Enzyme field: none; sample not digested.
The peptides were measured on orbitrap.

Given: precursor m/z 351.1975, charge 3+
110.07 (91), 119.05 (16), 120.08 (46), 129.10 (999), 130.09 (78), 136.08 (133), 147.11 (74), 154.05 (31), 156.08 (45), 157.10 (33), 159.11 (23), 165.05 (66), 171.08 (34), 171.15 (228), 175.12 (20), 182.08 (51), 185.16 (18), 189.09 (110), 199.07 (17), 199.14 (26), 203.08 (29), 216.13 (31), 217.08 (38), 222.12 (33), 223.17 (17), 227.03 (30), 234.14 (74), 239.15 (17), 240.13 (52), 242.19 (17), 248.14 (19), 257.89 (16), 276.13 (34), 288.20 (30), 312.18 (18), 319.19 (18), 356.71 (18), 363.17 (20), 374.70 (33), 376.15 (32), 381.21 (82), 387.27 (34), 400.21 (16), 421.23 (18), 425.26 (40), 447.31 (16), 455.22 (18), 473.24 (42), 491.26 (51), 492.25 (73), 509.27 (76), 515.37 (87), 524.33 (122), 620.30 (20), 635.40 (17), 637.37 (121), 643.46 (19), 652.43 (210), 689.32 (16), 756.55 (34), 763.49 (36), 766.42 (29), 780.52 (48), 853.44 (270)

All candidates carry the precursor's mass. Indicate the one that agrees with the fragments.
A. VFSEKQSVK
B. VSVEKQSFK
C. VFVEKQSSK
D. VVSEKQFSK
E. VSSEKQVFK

D, sequence VVSEKQFSK.

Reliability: very high
Fragment ions: 120.08 -> imm(F), 129.10 -> y1-H2O, 130.09 -> y1-NH3, 147.11 -> y1, 171.15 -> a2, 199.14 -> b2, 216.13 -> y2-H2O, 234.14 -> y2, 319.19 -> y5^2, 363.17 -> internal QFS, 374.70 -> y6-H2O^2, 381.21 -> y3, 473.24 -> internal SEKQ, 491.26 -> y4-H2O, 492.25 -> y4-NH3, 509.27 -> y4, 637.37 -> y5, 766.42 -> y6, 853.44 -> y7
Likely co-fragmented peptide: GVLKKVIRH (3+), giving 156.08 -> y1, 157.10 -> b2, 312.18 -> y2, 425.26 -> y3, 524.33 -> y4, 652.43 -> y5, 780.52 -> y6